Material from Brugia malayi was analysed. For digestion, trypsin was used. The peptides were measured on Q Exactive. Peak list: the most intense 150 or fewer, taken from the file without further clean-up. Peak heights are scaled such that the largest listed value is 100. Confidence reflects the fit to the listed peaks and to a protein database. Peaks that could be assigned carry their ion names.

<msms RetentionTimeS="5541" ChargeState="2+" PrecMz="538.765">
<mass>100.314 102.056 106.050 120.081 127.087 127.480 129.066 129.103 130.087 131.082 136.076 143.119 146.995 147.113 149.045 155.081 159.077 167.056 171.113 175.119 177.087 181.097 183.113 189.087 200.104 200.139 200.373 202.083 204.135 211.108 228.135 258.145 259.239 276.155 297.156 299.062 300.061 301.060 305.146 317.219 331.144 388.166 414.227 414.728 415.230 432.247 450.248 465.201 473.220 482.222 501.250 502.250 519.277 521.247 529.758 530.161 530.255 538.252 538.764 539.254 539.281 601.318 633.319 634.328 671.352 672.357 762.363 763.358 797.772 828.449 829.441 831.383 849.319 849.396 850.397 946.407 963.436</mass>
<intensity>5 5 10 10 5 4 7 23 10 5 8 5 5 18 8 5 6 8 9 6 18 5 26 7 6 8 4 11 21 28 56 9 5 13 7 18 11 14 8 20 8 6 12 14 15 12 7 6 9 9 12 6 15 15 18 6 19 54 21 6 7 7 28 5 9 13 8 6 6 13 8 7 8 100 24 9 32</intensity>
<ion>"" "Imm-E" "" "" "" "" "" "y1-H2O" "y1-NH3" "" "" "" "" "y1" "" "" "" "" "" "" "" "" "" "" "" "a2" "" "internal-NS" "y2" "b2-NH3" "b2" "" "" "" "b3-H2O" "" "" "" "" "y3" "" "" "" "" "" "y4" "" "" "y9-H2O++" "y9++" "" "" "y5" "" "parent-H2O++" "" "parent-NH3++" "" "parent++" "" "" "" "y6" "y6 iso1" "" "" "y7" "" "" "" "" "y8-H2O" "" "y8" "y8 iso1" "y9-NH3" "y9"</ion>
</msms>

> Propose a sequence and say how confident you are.
LNSENSDLGK
Conf.: confident
Another precursor seems to contribute: VAC[Carbamidomethyl]GIVAVGAAS (2+, m/z 537.79): y1 106.050, b2 171.113, y2 177.087, y4 305.146, b3 331.144, b4 388.166, b5 501.250, b7 671.352